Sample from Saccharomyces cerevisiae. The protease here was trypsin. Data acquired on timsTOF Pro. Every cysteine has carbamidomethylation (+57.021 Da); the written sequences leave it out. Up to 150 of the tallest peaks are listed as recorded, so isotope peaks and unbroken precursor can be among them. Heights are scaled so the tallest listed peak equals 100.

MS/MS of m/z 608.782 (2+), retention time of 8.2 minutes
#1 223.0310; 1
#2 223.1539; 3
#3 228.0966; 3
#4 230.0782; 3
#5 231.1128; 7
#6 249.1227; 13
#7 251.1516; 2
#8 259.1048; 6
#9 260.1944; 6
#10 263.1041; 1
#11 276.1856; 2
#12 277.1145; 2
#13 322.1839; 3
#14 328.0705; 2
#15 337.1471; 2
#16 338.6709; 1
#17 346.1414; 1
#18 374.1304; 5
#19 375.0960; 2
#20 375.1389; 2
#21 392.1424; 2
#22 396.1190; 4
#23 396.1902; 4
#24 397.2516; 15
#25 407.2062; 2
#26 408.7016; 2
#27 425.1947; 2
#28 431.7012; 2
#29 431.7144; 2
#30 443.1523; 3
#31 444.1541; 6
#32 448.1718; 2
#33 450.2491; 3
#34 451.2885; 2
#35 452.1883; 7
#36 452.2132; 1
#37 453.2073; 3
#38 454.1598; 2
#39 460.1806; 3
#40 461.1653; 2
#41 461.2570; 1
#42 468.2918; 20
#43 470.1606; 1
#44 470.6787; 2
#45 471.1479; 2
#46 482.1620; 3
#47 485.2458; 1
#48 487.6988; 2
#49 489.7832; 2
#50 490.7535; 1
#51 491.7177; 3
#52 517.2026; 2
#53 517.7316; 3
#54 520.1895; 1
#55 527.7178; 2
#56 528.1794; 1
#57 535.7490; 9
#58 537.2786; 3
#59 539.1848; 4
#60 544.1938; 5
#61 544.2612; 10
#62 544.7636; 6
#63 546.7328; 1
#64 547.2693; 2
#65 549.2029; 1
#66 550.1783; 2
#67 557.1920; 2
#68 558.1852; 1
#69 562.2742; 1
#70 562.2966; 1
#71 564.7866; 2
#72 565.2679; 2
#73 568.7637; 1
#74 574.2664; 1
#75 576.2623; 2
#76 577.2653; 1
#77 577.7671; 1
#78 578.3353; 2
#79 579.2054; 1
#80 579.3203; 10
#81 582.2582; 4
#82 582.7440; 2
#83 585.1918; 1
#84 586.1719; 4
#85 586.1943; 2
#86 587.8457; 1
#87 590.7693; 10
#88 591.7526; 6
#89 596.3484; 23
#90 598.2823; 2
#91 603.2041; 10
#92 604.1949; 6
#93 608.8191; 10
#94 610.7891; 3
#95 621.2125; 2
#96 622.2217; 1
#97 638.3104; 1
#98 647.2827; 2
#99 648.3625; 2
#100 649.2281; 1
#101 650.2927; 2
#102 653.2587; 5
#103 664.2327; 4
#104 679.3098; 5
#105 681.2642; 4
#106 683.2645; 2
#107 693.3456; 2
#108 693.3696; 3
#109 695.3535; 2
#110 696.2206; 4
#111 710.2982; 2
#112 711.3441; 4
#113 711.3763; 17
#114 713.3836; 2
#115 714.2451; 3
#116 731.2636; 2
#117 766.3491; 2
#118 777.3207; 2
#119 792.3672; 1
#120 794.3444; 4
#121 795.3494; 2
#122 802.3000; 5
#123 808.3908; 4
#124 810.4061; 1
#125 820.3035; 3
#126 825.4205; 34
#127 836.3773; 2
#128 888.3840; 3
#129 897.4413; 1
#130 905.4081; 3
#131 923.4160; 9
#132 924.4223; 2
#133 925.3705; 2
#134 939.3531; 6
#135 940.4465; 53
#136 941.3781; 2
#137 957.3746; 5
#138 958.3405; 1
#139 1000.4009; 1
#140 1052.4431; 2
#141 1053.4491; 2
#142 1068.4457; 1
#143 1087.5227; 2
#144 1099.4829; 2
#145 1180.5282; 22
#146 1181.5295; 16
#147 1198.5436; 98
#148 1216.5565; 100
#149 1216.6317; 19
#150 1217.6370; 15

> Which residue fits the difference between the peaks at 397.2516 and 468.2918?
Measured gap 71.0402 versus residue mass 71.0371: a match to alanine (A).

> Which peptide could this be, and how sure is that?
EFDNDQAHIK
P(correct): 99%

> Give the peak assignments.
249.1227 (a2), 259.1048 (b2-H2O), 260.1944 (y2), 277.1145 (b2), 322.1839 (int. AHI), 374.1304 (b3-H2O), 392.1424 (b3), 397.2516 (y3), 452.1883 (int. DQAH), 468.2918 (y4), 470.6787 (b8-NH3++), 535.7490 (y9-NH3++), 544.2612 (y9++), 544.7636 (y9++ iso1), 579.3203 (y5-NH3), 596.3484 (y5), 603.2041 (b5-H2O), 604.1949 (b5-NH3), 621.2125 (b5), 622.2217 (b5 iso1), 693.3696 (y6-H2O), 711.3763 (y6), 731.2636 (b6-H2O), 802.3000 (b7-H2O), 808.3908 (y7-NH3), 820.3035 (b7), 825.4205 (y7), 923.4160 (y8-NH3), 924.4223 (y8-NH3 iso1), 939.3531 (b8-H2O), 940.4465 (y8), 957.3746 (b8), 1052.4431 (b9-H2O), 1053.4491 (b9-H2O iso1), 1087.5227 (y9), 1216.5565 (precursor)

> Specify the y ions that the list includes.
y2, y3, y4, y5, y6, y7, y8 and y9.

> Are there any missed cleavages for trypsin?
There are none.

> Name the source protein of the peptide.
Cysteine desulfurase, mitochondrial (NFS1, P25374), residues 355 to 364.

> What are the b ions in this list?
b2, b3, b5, b7 and b8.